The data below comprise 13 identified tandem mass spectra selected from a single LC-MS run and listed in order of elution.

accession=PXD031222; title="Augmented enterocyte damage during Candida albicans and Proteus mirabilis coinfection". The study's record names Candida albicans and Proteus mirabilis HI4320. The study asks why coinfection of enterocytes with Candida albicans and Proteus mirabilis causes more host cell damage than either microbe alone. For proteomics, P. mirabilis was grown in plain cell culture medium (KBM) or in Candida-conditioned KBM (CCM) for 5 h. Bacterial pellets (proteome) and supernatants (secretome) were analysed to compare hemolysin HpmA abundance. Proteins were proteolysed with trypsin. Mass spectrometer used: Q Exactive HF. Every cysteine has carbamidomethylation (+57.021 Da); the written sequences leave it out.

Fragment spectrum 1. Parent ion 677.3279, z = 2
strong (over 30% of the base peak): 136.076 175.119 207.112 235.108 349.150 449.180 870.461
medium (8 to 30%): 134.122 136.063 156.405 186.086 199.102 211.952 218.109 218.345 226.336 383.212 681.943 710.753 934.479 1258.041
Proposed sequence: YANAPAM(ox)HVAHR
Conf.: probable
Mods: oxidation on M7
Monoisotopic mass: 1352.6408 Da
Error: +0.3 ppm
Explained intensity: 49%
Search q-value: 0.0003
Source protein: Formate-dependent phosphoribosylglycinamide formyltransferase (purT, B4F1Q4)
Location: 44-55
Neutral mass: 1352.641 Da
Fragment matches: 136.076 [Y immonium], 175.119 [y1], 186.086 [int. AN], 207.112 [a2], 235.108 [b2], 349.150 [b3], 383.212 [y3], 934.479 [y8]

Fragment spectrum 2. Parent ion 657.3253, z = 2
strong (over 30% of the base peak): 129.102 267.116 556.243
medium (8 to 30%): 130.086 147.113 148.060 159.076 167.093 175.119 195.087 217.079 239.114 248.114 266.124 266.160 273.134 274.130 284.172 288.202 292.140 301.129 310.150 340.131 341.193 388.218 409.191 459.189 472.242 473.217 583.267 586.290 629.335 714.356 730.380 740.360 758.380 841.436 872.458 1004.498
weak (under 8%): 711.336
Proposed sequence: ATHYLQQMGHK
Conf.: confident
Mods: none
Monoisotopic mass: 1312.6346 Da
Error: +1.1 ppm
Explained intensity: 33%
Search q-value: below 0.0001
Source protein: LacI-family transcriptional regulator (cytR, B4F174)
Location: 176-186
Neutral mass: 1312.636 Da
Fragment matches: 129.102 [y1-H2O], 130.086 [y1-NH3], 147.113 [y1], 266.160 [y2-H2O], 284.172 [y2], 292.140 [b3-H2O], 310.150 [b3], 341.193 [y3], 473.217 [b4], 583.267 [y5-NH3], 714.356 [b6], 841.436 [y7], 1004.498 [y8]

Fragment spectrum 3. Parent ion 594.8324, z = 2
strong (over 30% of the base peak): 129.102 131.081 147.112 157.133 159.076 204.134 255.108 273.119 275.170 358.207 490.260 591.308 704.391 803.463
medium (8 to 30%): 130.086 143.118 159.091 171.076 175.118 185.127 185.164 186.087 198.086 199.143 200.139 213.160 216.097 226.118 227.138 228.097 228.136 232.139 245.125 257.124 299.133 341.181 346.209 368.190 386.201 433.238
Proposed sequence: SAGGIVLTGSAAGK
Conf.: confident
Mods: none
Monoisotopic mass: 1187.6510 Da
Error: -0.6 ppm
Explained intensity: 78%
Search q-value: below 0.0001
Source protein: Co-chaperonin GroES (groES, B4EXE3)
Location: 21-34
Neutral mass: 1187.650 Da
Fragment matches: 129.102 [y1-H2O], 130.086 [y1-NH3], 131.081 [a2], 147.112 [y1], 159.076 [b2], 185.164 [int. IV-CO], 186.087 [int. AGG], 198.086 [b3-H2O], 204.134 [y2], 213.160 [int. IV], 216.097 [b3], 228.136 [int. GGI], 245.125 [a4], 255.108 [b4-H2O], 273.119 [b4], 275.170 [y3], 346.209 [y4], 358.207 [a5], 368.190 [b5-H2O], 386.201 [b5], 433.238 [y5], 490.260 [y6], 591.308 [y7], 704.391 [y8], 803.463 [y9]

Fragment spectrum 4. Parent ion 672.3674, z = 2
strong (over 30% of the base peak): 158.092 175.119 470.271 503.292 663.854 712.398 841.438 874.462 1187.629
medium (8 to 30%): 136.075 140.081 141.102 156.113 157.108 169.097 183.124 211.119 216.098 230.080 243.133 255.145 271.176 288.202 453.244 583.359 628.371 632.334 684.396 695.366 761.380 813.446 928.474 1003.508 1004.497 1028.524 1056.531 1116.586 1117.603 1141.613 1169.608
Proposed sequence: RALEIEESQLR
Conf.: confident
Mods: none
Monoisotopic mass: 1342.7205 Da
Error: -0.2 ppm
Explained intensity: 80%
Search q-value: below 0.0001
Source protein: DNA-directed RNA polymerase subunit beta (rpoB, B4EYU9)
Location: 944-954
Neutral mass: 1342.720 Da
Fragment matches: 157.108 [y1-H2O], 158.092 [y1-NH3], 175.119 [y1], 211.119 [b2-NH3], 216.098 [int. SQ], 243.133 [int. LE], 271.176 [y2-NH3], 288.202 [y2], 453.244 [b4-NH3], 470.271 [b4], 503.292 [y4], 583.359 [b5], 632.334 [y5], 663.854 [p-NH3 2+], 695.366 [b6-NH3], 712.398 [b6], 761.380 [y6], 813.446 [a7], 841.438 [b7], 874.462 [y7], 928.474 [b8], 1003.508 [y8], 1056.531 [b9], 1116.586 [y9], 1141.613 [a10], 1169.608 [b10], 1187.629 [y10]

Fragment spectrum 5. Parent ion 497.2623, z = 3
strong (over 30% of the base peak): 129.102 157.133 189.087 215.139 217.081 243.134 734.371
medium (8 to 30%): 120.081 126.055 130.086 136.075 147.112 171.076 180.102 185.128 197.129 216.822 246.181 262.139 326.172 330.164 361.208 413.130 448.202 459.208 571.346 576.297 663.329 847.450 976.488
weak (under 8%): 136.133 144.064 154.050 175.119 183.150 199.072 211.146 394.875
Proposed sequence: ALSELEIASKGEDK
Conf.: confident
Mods: none
Monoisotopic mass: 1488.7672 Da
Error: -1.4 ppm
Explained intensity: 53%
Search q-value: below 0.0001
Source protein: Chaperone protein DnaK (dnaK, B4F2V5)
Location: 568-581
Neutral mass: 1488.765 Da
Fragment matches: 129.102 [y1-H2O], 130.086 [y1-NH3], 147.112 [y1], 157.133 [a2], 185.128 [b2], 262.139 [y2], 330.164 [int. LSE], 448.202 [y4], 459.208 [int. SELE], 576.297 [y5], 663.329 [y6], 734.371 [y7], 847.450 [y8], 976.488 [y9]

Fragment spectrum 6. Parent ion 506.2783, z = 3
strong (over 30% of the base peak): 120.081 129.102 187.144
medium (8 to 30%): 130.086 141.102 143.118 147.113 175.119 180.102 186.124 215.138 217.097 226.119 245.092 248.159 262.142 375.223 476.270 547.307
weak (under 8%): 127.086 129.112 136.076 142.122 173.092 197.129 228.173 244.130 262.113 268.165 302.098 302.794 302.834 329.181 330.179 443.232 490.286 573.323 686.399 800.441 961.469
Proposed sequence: TLNVKDDALATLDK
Conf.: confident
Mods: none
Monoisotopic mass: 1515.8144 Da
Error: -0.9 ppm
Explained intensity: 47%
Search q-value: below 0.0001
Neutral mass: 1515.813 Da
Fragment matches: 129.102 [y1-H2O], 130.086 [y1-NH3], 147.113 [y1], 187.144 [a2], 197.129 [b2-H2O], 215.138 [b2], 244.130 [y2-H2O], 262.142 [y2], 302.098 [int. DDA], 329.181 [b3], 375.223 [y3], 476.270 [y4], 547.307 [y5]

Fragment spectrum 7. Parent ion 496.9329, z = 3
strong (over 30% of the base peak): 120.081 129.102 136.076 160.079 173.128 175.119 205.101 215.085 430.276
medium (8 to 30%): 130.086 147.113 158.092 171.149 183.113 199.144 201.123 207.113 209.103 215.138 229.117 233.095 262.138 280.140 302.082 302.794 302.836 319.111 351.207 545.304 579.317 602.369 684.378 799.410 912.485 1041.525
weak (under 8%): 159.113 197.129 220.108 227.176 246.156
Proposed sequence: MTVVEIDRDLAAR
Conf.: confident
Mods: none
Monoisotopic mass: 1487.7766 Da
Error: +0.2 ppm
Explained intensity: 33%
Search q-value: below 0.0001
Source protein: Ribosomal RNA small subunit methyltransferase A (rsmA, B4F2I2)
Location: 62-74
Neutral mass: 1487.777 Da
Fragment matches: 158.092 [y1-NH3], 175.119 [y1], 205.101 [a2], 215.085 [b2-H2O], 233.095 [b2], 246.156 [y2], 351.207 [y6 2+], 430.276 [y4], 545.304 [y5], 579.317 [y10 2+], 684.378 [y6-NH3], 799.410 [y7-NH3], 912.485 [y8-NH3], 1041.525 [y9-NH3]

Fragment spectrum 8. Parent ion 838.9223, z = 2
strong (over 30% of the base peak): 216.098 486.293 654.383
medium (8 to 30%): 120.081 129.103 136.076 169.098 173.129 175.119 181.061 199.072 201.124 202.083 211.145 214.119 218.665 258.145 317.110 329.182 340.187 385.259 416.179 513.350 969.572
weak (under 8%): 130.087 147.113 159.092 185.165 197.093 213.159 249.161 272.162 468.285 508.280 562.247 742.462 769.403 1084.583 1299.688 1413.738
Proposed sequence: SQIYTDSLDPAPLEK
Conf.: probable
Mods: none
Monoisotopic mass: 1675.8305 Da
Error: -0.3 ppm
Explained intensity: 65%
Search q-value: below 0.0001
Source protein: Lipoate-protein ligase A (lplA, B4ETM3)
Location: 280-294
Neutral mass: 1675.830 Da
Fragment matches: 129.103 [y1-H2O], 130.087 [y1-NH3], 136.076 [Y immonium], 147.113 [y1], 169.098 [int. PA], 173.129 [int. SL-CO], 199.072 [b2-NH3], 201.124 [int. SL], 211.145 [int. PL], 216.098 [b2], 258.145 [y2-H2O], 329.182 [b3], 340.187 [int. PLE], 468.285 [y4-H2O], 486.293 [y4], 508.280 [int. PAPLE], 654.383 [y6], 769.403 [y7]
Likely interfering peptide: VNSDVLTVATVNSQDQVTQKPLR/3 at m/z 838.12, with 175.119 [y1], 214.119 [b2], 385.259 [y3], 416.179 [b4], 513.350 [y4], 742.462 [y6], 1413.738 [y12]

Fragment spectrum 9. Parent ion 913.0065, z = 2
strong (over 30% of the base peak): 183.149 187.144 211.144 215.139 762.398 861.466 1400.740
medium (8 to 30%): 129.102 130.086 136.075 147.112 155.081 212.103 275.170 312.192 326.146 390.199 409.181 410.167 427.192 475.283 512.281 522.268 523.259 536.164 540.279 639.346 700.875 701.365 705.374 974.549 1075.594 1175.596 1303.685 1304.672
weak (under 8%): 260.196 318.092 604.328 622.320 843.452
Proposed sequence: TIPLPGGNTIVGTEGGTIK
Conf.: confident
Mods: none
Monoisotopic mass: 1823.9993 Da
Error: -0.5 ppm
Explained intensity: 80%
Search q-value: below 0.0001
Source protein: Long-chain fatty acid transport protein (fadL, B4EZH7)
Location: 269-287
Neutral mass: 1823.998 Da
Fragment matches: 129.102 [y1-H2O], 130.086 [y1-NH3], 147.112 [y1], 155.081 [int. PG], 183.149 [int. IP-CO], 187.144 [a2], 211.144 [int. IP], 212.103 [int. PGG], 215.139 [b2], 260.196 [y2], 312.192 [b3], 326.146 [int. PGGN], 427.192 [int. PGGNT], 475.283 [y5], 540.279 [int. PGGNTI], 604.328 [y6], 700.875 [y15 2+], 705.374 [y7], 762.398 [y8], 843.452 [y9-H2O], 861.466 [y9], 974.549 [y10], 1075.594 [y11], 1303.685 [y14], 1400.740 [y15]

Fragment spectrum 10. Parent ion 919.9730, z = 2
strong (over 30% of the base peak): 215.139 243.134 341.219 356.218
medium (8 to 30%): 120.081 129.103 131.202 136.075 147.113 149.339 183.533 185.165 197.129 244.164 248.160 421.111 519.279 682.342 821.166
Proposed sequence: ELLVISQDTSAYGVDTK
Conf.: probable
Mods: none
Monoisotopic mass: 1837.9309 Da
Error: +0.3 ppm
Explained intensity: 56%
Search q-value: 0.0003
Source protein: Ribosomal protein uS12 methylthiotransferase RimO (rimO, B4F137)
Location: 188-204
Neutral mass: 1837.931 Da
Fragment matches: 129.103 [y1-H2O], 136.075 [Y immonium], 147.113 [y1], 215.139 [a2], 243.134 [b2], 248.160 [y2], 356.218 [b3], 519.279 [y5], 682.342 [y6]

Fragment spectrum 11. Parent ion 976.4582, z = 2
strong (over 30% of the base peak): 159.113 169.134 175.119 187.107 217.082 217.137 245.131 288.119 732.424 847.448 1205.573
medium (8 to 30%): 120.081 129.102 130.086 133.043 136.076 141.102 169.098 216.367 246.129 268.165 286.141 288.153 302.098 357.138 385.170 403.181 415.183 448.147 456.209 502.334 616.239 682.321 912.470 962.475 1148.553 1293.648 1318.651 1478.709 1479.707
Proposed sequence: SVTDACIGWDDTETLLR
Conf.: confident
Mods: only the fixed ones
Monoisotopic mass: 1950.8993 Da
Error: +1.3 ppm
Explained intensity: 59%
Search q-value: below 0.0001
Source protein: Phospho-2-dehydro-3-deoxyheptonate aldolase (aroG, B4ESS9)
Location: 323-339
Neutral mass: 1950.902 Da
Fragment matches: 133.043 [C(cam) immonium], 159.113 [a2], 169.098 [b2-H2O], 175.119 [y1], 187.107 [b2], 217.082 [int. TD], 288.119 [int. TDA], 288.153 [b3], 385.170 [b4-H2O], 403.181 [b4], 448.147 [int. TDAC], 456.209 [b5-H2O], 502.334 [y4], 616.239 [b6-H2O], 732.424 [y6], 847.448 [y7], 962.475 [y8], 1148.553 [y9], 1205.573 [y10], 1318.651 [y11]

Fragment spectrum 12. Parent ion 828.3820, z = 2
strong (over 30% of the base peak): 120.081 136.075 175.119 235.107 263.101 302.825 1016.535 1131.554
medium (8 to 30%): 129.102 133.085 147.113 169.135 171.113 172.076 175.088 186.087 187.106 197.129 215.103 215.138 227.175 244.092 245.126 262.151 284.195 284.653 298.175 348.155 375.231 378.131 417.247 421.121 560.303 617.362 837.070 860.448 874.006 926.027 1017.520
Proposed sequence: DFDFDGVNELEISR
Conf.: confident
Mods: none
Monoisotopic mass: 1654.7475 Da
Error: +1.2 ppm
Explained intensity: 54%
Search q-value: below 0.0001
Source protein: Plasmid-related protein (vagC, B4EZC0)
Location: 22-35
Neutral mass: 1654.749 Da
Fragment matches: 120.081 [F immonium], 175.119 [y1], 235.107 [a2], 244.092 [int. NE], 245.126 [y2-NH3], 262.151 [y2], 263.101 [b2], 375.231 [y3], 378.131 [b3], 617.362 [y5], 860.448 [y7], 1016.535 [y9], 1131.554 [y10]

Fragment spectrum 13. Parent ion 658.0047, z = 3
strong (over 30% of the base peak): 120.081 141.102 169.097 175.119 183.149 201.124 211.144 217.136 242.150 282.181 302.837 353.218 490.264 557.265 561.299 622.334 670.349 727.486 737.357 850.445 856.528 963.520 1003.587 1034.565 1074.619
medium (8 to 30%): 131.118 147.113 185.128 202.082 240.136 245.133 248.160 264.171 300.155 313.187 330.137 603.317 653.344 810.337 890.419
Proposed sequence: NSGAQVIIADIDDVAGNATK
Conf.: probable
Mods: none
Monoisotopic mass: 1970.9909 Da
Error: +0.7 ppm
Explained intensity: 16%
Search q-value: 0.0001
Source protein: Probable short chain dehydrogenase (PMI3202, B4F158)
Location: 28-47
Neutral mass: 1970.992 Da
Fragment matches: 147.113 [y1], 202.082 [b2], 248.160 [y2], 330.137 [b4], 490.264 [y5], 557.265 [b6], 561.299 [y6], 670.349 [b7], 890.419 [y9]
Likely interfering peptide: APIALLDFAASAR/2 at m/z 658.37, with 169.097 [b2], 175.119 [y1], 282.181 [b3], 353.218 [b4], 622.334 [y6], 737.357 [y7], 850.445 [y8], 963.520 [y9], 1034.565 [y10]